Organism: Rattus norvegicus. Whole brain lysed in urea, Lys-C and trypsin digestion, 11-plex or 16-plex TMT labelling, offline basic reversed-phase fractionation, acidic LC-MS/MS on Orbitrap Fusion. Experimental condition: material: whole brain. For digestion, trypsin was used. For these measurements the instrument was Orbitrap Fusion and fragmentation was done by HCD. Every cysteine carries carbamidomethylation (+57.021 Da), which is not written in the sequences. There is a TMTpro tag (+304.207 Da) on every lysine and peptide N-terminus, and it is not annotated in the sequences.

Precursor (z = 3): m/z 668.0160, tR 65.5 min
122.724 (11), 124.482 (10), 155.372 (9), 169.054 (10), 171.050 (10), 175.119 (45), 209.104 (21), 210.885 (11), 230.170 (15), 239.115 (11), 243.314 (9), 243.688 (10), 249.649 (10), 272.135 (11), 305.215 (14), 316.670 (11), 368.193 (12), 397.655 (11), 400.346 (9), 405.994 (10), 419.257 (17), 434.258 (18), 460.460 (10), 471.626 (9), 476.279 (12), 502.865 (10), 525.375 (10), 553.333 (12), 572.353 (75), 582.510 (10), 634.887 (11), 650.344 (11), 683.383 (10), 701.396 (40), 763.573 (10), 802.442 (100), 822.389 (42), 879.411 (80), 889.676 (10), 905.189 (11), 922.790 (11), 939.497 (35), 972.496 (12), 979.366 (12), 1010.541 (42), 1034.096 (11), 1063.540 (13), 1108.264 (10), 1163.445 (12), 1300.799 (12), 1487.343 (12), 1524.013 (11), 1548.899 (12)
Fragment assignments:
y1 175.119
AH internal 209.104
HT internal 239.115
y2-NH3 272.135
whole tag 305.215
b1 419.257
b2 476.279
y5 572.353
b4 650.344
y6-H2O 683.383
y6 701.396
y7 802.442
b6 822.389
b7 879.411
y8 939.497
y9 1010.541
b9 1063.540
Hits: {"NGSSGDGIAHTEGILNR": "near certain, 99%"}
Mods: only the fixed ones | Formula: C76[13C]7H137N25[15N]2O30 | Theoretical neutral mass: 2001.0200 Da | Precursor mass error: +3.1 ppm | Bond coverage: 11 of 16 | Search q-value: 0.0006 | Precursor neutral mass: 2001.026 Da